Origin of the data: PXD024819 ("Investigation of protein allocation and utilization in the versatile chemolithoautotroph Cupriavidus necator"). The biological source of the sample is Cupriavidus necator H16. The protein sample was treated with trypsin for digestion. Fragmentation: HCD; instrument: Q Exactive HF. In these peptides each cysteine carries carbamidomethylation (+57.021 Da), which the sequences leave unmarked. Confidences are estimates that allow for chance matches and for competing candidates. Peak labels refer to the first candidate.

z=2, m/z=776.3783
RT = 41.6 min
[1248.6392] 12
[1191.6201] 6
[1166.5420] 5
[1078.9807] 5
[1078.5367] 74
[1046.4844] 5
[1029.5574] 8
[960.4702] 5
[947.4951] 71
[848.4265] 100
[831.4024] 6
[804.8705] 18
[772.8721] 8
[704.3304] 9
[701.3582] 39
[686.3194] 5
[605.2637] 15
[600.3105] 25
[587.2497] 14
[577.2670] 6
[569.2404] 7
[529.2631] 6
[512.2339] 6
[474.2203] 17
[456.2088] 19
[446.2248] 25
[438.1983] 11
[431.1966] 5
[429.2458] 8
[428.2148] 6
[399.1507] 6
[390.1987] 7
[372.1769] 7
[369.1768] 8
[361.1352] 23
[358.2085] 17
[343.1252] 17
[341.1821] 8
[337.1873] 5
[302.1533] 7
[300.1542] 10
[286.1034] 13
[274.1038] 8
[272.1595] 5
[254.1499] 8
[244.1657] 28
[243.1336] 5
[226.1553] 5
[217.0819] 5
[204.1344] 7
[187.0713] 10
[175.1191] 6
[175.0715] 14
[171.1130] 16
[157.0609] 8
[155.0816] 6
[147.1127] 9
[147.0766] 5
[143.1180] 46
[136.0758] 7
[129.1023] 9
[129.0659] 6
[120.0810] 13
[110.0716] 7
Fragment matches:
- 120.0810: imm F
- 129.1023: y1-H2O
- 143.1180: internal-GL-CO
- 147.0766: a2
- 147.1127: y1
- 157.0609: b2-H2O
- 171.1130: internal-GL
- 175.0715: b2
- 187.0713: internal-EG
- 217.0819: internal-SE
- 226.1553: y2-H2O
- 244.1657: y2
- 274.1038: internal-SEG
- 286.1034: b3-H2O
- 300.1542: internal-EGL
- 302.1533: internal-GLM
- 341.1821: y3-NH3
- 343.1252: b4-H2O
- 358.2085: y3
- 361.1352: b4
- 429.2458: y4
- 431.1966: internal-EGLM
- 446.2248: a5
- 456.2088: b5-H2O
- 474.2203: b5
- 577.2670: a6
- 587.2497: b6-H2O
- 600.3105: y6
- 605.2637: b6
- 686.3194: b7-H2O
- 701.3582: y7
- 704.3304: b7
- 831.4024: y8-NH3
- 848.4265: y8
- 947.4951: y9
- 1078.5367: y10
- 1191.6201: y11
- 1248.6392: y12
Potential peptides: {"SSEGLMVFTGNANPK": 0.99}
Formula: C66H106N18O23S
Theoretical neutral mass: 1550.7399 Da
Bond coverage: 12 of 14
Neutral mass: 1550.742 Da
Stretches of unproven order: G10-N11